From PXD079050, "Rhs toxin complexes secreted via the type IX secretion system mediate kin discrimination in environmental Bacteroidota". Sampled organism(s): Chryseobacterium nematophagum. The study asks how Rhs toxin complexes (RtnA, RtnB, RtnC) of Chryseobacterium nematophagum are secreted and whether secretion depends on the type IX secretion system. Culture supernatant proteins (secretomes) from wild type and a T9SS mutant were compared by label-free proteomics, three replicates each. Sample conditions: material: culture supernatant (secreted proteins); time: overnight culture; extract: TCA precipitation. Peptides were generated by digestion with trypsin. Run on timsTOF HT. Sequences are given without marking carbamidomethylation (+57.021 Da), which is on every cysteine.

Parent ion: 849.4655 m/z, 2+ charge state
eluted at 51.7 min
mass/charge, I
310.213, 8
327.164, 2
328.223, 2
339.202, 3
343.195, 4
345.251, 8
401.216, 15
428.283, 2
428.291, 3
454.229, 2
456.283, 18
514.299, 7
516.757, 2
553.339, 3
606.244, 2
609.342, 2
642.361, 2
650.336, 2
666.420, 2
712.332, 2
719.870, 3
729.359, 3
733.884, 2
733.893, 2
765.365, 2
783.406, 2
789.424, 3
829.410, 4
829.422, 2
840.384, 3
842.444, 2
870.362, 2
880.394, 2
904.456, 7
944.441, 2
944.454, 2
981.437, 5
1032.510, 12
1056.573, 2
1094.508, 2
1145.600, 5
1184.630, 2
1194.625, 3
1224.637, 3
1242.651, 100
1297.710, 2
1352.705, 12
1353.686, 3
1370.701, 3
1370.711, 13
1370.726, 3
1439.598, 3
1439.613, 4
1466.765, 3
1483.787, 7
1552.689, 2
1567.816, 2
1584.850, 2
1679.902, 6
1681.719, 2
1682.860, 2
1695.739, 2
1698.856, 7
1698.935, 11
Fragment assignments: {"401.216": "y3 +PER", "514.299": "y4 +L", "642.361": "y5 +Q", "789.424": "y6 +F", "904.456": "y7 +D", "1032.510": "y8 +Q", "516.757": "y8(2+)", "1145.600": "y9 +I", "1242.651": "y10 +P", "1370.711": "y11 +Q", "1483.787": "y12 +L", "1584.850": "y13 +T", "328.223": "b3 +ITL", "456.283": "b4 +Q", "553.339": "b5 +P", "666.420": "b6 +I", "1056.573": "b9 +QDF", "1184.630": "b10 +Q", "1297.710": "b11 +L", "1224.637": "y10-H2O", "1352.705": "y11-H2O", "1353.686": "y11-NH3", "1466.765": "y12-NH3", "733.884": "y12-NH3(2+)", "1567.816": "y13-NH3", "310.213": "b3-H2O", "428.291": "a4", "339.202": "internal LQP", "454.229": "internal PIQD", "729.359": "internal PIQDFQ"}
Best match: ITLQPIQDFQLPER
Confidence: 99%
PTMs: none; Molecular formula: C77H124N20O23; Calculated monoisotopic mass: 1696.9148 Da; Bond coverage: 11 of 13; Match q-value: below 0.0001; Species: Chryseobacterium nematophagum; Residues whose order the peaks leave open: P12-R14
Probable second peptide in the scan: FLDDDLTDDIMCVK (2+, m/z 850.38): b5 606.244, y5 650.336, y6 765.365, y7 880.394, y8 981.437, y12 1439.598, y13 1552.689